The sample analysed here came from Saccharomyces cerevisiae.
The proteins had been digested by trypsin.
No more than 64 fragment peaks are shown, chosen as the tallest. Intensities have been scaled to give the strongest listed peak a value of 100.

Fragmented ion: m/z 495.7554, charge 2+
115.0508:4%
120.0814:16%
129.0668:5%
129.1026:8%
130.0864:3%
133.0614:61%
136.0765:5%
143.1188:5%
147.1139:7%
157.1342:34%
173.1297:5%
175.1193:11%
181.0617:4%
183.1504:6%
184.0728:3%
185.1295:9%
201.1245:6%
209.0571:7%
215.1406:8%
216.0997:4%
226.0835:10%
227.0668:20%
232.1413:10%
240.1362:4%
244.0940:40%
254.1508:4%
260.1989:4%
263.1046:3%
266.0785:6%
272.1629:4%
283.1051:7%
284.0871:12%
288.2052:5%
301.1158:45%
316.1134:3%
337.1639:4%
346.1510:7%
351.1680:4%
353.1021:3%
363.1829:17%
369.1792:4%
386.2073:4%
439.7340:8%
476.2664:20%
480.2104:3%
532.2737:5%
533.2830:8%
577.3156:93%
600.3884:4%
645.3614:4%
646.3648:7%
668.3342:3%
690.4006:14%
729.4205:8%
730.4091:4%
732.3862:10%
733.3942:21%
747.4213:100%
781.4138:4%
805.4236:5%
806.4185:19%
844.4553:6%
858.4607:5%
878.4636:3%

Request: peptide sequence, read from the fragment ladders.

Neutral precursor mass: 989.496 Da, from m/z 495.7554 at charge 2+.

With water plus a proton (19.018) as the starting point, the y ladder from the C-terminus reads:
y1 175.1193: +156.1015 = R
y2 232.1413: +57.0220 = G
y3 363.1829: +131.0416 = M
y4 476.2664: +113.0835 = L/I
y5 577.3156: +101.0492 = T
y6 690.4006: +113.0850 = L/I
y7 747.4213: +57.0207 = G
From the end of the y ladder to the whole peptide (MH+): 243.08 = possibly D + Q, or E + N, or G + W

The b-ion series, read from the N-terminus, with a start of 1.007 (one proton):
b2 244.0940: +243.0867 = possibly D + Q, or E + N, or G + W
b3 301.1158: +57.0218 = G

Sequence with mass gaps: [243.0867 Da]GLTLMGR. I and L are not distinguished.

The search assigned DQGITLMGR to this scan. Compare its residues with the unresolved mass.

Gap 243.0867 -> DQ (243.086)
Whole peptide: calculated 989.496 Da, measured 989.496.

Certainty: high
Interpreted peaks: 175.12 is y1+; 215.14 is int IT; 216.10 is a2+; 226.08 is b2-H2O+; 227.07 is b2-NH3+; 232.14 is y2+; 244.09 is b2+; 254.15 is int GIT-H2O; 272.16 is int GIT; 283.11 is b3-H2O+; 284.09 is b3-NH3+; 301.12 is b3+; 363.18 is y3+; 476.27 is y4+; 577.32 is y5+; 690.40 is y6+; 747.42 is y7+; 858.46 is y8-NH3+